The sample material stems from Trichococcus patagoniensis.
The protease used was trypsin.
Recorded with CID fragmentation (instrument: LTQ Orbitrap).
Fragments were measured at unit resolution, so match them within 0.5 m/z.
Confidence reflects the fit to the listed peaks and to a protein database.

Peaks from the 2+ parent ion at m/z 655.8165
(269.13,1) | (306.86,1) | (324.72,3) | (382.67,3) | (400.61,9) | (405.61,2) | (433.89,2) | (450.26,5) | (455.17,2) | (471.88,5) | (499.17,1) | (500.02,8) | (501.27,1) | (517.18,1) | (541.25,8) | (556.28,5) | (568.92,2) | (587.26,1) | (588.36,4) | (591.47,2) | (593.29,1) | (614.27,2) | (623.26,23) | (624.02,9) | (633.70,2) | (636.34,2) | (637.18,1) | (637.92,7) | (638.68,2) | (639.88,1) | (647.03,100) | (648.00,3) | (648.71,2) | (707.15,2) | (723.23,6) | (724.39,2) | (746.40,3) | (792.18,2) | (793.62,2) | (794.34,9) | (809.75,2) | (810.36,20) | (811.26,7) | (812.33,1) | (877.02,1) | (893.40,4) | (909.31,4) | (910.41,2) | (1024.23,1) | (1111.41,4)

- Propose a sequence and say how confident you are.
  {"QASMVSASDMKR": 0.99}

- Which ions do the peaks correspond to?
  636.34 [y5], 794.34 [y7], 893.40 [y8], 1111.41 [y10], 556.28 [y10(2+)], 500.02 [b5-NH3], 647.03 [p-H2O(2+)]

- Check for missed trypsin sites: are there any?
  Missed cleavages: 1; C-terminal to K11.

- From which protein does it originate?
  Large ribosomal subunit protein bL35 (rpmI, A0A2T5IR04), residues 46 to 57.

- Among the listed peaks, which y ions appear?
  y5, y7, y8 and y10.

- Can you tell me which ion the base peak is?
  m/z 647.03, ion p-H2O(2+), the whole peptide after loss of water.